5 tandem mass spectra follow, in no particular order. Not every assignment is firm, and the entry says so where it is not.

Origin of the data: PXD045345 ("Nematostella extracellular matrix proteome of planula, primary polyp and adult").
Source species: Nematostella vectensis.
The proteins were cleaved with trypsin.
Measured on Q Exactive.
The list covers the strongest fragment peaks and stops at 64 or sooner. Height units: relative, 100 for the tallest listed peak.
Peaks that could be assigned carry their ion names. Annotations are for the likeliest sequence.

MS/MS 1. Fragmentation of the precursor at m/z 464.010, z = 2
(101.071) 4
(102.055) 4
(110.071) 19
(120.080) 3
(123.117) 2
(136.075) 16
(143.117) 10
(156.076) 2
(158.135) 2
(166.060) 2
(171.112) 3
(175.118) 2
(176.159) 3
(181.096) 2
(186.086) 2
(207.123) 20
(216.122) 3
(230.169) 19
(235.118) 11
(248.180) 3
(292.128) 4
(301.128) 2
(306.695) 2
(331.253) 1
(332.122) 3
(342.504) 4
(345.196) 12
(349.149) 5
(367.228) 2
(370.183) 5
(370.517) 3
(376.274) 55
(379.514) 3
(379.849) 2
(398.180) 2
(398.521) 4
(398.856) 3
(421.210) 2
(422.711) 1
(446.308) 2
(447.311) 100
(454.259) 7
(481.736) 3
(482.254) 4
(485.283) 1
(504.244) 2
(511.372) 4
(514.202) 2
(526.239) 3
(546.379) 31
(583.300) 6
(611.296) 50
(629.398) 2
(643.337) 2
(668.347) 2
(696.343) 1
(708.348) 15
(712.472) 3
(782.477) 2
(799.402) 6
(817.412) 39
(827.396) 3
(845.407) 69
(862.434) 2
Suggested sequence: unidentified

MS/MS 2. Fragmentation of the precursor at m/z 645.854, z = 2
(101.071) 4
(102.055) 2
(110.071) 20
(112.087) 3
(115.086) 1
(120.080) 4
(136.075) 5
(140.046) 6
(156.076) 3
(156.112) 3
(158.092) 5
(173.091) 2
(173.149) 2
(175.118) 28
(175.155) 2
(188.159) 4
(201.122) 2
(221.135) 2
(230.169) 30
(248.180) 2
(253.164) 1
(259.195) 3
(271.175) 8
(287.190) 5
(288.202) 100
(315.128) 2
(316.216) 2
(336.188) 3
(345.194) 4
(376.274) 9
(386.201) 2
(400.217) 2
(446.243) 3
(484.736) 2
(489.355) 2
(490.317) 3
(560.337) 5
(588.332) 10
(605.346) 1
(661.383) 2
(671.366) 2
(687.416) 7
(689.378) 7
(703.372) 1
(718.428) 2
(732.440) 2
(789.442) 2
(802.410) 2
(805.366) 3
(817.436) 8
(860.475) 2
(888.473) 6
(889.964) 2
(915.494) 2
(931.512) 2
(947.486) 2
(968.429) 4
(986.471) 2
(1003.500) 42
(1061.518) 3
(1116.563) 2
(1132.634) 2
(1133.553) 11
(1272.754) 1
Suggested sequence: unidentified

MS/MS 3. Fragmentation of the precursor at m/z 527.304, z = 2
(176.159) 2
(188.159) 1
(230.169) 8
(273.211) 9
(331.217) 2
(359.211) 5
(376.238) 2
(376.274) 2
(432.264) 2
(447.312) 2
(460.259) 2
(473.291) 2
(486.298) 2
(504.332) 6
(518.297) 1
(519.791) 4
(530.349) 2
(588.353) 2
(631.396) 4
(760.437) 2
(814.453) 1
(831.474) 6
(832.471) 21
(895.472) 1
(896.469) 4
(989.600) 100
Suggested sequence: not identified

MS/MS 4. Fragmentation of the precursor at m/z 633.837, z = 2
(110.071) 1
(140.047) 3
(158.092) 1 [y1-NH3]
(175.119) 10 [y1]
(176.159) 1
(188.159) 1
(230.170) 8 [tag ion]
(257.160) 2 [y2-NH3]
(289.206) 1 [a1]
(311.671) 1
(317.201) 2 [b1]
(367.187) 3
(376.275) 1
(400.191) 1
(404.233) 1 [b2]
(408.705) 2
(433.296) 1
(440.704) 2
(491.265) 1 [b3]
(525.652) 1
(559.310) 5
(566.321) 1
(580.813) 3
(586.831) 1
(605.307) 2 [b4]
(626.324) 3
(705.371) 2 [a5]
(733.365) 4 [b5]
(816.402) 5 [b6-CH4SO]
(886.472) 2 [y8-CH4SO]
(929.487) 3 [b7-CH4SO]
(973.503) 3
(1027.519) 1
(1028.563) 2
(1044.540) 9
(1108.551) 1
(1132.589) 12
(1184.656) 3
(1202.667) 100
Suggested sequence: (+229.16)-SSSNQM(+15.99)LVR
Chance of being right: 0.90
Theoretical neutral mass: 1265.6601 Da | Matched intensity: 21% | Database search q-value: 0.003 | Taxon: Nematostella vectensis

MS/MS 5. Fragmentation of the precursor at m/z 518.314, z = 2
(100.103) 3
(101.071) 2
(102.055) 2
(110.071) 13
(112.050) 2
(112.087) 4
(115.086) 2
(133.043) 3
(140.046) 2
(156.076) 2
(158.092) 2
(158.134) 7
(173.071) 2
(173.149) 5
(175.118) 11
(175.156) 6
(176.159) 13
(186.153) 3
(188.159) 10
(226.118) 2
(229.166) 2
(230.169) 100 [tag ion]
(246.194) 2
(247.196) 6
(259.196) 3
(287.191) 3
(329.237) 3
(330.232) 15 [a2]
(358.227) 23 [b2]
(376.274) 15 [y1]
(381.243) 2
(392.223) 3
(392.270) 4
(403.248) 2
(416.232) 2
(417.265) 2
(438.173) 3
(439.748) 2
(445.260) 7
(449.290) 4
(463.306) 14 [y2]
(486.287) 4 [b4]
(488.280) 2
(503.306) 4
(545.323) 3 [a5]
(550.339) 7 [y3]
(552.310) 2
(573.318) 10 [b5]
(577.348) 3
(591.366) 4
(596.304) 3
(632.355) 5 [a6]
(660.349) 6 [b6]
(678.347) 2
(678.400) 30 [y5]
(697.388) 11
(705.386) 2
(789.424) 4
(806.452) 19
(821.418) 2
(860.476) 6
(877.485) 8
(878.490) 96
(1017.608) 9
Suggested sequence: (+229.16)-AGAGSSK(+229.16)
Chance of being right: 0.25
Other contenders: something unlisted, 0.75